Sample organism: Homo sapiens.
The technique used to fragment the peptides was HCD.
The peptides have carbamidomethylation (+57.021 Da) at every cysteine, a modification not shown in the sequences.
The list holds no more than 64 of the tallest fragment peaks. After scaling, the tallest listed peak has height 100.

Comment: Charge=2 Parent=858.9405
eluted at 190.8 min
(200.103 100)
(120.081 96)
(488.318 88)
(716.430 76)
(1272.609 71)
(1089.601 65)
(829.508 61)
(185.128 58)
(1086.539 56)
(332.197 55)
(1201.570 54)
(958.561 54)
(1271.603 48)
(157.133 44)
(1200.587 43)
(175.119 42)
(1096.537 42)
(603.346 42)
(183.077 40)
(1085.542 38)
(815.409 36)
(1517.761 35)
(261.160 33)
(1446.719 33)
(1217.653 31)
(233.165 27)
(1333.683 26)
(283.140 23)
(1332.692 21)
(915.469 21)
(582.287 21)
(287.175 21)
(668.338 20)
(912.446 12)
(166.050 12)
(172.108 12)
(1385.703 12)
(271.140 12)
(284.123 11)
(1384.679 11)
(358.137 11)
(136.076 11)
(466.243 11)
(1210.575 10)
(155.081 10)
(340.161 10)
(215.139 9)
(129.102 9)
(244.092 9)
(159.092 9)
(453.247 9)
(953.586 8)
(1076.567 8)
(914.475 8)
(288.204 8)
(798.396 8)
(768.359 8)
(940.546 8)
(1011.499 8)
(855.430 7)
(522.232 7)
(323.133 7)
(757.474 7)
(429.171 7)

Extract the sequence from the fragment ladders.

The precursor's neutral mass is 1715.866 Da, given m/z 858.9405 and charge 2+.

y-ion series, C-terminus onward, starting at 19.018 (water plus a proton):
y1 175.119: +156.101 = R
y2 288.204: +113.085 = L/I
y4 488.318: +200.114 = a gap that fits L/I + S, or T + V (order open)
y5 603.346: +115.028 = D
y6 716.430: +113.084 = L/I
y7 829.508: +113.078 = L/I
y8 958.561: +129.053 = E
y9 1089.601: +131.040 = M
y10 1217.653: +128.052 = Q
y11 1332.692: +115.039 = D
y12 1446.719: +114.027 = N
y13 1517.761: +71.042 = A
Gap between the last y ion and the whole peptide (MH+): 199.11 = a gap that fits A + K, or A + Q (order open)

From a start of one proton (1.007), the b ions read from the N-terminal end:
b2 200.103: +199.096 = a gap that fits A + Q (order open)
b3 271.140: +71.037 = A

Partial sequence: <199.096>ANDQMELLD<200.114>LR. L stands for leucine or isoleucine, which have the same mass.

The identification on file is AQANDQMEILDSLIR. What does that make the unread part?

AQ weighs 199.096, for the gap of 199.096.
SL weighs 200.116, for the gap of 200.114.
Whole peptide: calculated 1715.851 Da, measured 1715.866.

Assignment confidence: 90%
Peaks accounted for: a2 = 172.108 | y1 = 175.119 | b2-NH3 = 183.077 | b2 = 200.103 | int(DQ) = 244.092 | b3 = 271.140 | y2 = 288.204 | int(NDQ) = 358.137 | int(QAND) = 429.171 | y4 = 488.318 | y5 = 603.346 | y6 = 716.430 | y7 = 829.508 | y8-H2O = 940.546 | y8 = 958.561 | y9 = 1089.601 | y10 = 1217.653 | y11 = 1332.692 | y12 = 1446.719 | y13 = 1517.761